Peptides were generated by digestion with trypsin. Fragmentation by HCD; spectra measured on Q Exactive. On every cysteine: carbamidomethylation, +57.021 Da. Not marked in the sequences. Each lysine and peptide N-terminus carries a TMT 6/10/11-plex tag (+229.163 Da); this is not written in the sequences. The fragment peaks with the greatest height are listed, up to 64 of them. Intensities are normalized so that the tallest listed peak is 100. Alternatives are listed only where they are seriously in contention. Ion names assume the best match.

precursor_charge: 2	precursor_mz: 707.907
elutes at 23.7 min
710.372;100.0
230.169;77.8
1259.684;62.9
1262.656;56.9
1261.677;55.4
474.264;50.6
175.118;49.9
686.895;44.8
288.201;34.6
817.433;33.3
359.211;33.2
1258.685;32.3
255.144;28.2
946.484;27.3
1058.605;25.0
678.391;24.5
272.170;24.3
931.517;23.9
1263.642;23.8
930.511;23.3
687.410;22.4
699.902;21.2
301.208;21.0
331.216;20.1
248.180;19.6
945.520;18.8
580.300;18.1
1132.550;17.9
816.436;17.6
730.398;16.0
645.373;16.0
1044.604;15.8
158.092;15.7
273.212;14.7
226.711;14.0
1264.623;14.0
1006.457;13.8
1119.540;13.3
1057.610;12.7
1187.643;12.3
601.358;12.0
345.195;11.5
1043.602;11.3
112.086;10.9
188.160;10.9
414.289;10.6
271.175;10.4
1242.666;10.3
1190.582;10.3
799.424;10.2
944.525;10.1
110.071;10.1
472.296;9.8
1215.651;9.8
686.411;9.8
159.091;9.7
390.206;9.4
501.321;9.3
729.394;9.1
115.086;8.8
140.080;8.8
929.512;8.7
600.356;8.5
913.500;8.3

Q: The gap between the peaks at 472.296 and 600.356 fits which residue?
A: Peak-to-peak difference 128.060; matches glutamine (Q), residue mass 128.059.

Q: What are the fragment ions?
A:
imm R-NH3 112.086
y1-NH3 158.092
y1 175.118
tag ion 230.169
y2-NH3 255.144
y2 272.170
a1 331.216
b1 359.211
b2 472.296
b3 600.356
y6 686.411
b4 729.394
b6 929.512

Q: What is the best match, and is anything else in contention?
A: EIQESLLTPR - 99%

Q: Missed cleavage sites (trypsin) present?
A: None were missed.